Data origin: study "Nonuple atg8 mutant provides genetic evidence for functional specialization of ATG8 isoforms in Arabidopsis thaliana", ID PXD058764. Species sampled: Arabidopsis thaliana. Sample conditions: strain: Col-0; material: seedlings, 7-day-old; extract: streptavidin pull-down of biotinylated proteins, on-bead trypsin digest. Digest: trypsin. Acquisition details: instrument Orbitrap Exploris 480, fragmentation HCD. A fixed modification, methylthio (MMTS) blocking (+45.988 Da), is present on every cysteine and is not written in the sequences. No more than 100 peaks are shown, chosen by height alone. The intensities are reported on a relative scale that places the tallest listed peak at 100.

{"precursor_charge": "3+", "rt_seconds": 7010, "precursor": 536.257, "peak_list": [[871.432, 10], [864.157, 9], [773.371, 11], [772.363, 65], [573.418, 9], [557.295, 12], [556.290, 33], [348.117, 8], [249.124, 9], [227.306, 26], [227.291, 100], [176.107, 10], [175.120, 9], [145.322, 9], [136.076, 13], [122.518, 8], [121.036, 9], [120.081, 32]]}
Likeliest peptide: FTMDQLVSEFAYR - 90%
Formula: C73H107N17O22S | Matched intensity: 51% | Cleavages seen: 5 of 12 | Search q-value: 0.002 | Residues whose order the peaks leave open: F1-T2, M3-L6, S8-E9, F10-Y12
Peaks accounted for: 120.081 imm(F), 136.076 imm(Y), 175.120 y1, 249.124 b2, 556.290 y4, 557.295 y4 M+1, 772.363 y6, 773.371 y6 M+1, 871.432 y7